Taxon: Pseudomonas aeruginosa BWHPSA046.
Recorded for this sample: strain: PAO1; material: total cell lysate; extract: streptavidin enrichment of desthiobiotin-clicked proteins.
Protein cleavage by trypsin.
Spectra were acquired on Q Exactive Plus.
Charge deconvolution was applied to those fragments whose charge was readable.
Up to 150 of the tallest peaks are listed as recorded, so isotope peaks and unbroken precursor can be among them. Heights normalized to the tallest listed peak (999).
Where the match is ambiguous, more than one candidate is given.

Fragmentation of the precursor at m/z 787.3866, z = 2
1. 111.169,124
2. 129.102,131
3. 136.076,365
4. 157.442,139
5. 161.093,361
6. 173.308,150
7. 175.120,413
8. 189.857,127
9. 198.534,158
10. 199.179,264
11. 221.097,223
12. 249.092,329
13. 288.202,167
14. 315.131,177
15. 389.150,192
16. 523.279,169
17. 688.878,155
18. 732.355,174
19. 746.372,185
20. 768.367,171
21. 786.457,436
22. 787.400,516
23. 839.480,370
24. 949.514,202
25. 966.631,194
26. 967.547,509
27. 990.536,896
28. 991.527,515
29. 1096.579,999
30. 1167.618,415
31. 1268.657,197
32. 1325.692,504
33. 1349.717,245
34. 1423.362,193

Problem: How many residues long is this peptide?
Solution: The peptide has 13 residues.

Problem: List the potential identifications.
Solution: M(ox)TGTAEQFQYILR [near certain, 99%]

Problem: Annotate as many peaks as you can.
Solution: 175.120 y1; 288.202 y2; 839.480 y6; 967.547 y7; 1096.579 y8; 1167.618 y9; 1268.657 y10; 1325.692 y11; 249.092 b2; 389.150 b4-H2O; 221.097 a2; 136.076 imm. Y

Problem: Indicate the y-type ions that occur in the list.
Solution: y1, y2, y6, y7, y8, y9, y10 and y11.

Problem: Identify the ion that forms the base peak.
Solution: At m/z 1096.579 the ion is y8, which denotes the last 8 residues (EQFQYILR), charge 1+.

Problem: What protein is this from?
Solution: ribonucleoside-diphosphate reductase (ALP65_03571, A0A3M5DSY1), residues 300 to 312 (other genes whose proteins hold it: 1).

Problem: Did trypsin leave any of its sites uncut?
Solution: Missed cleavages: none.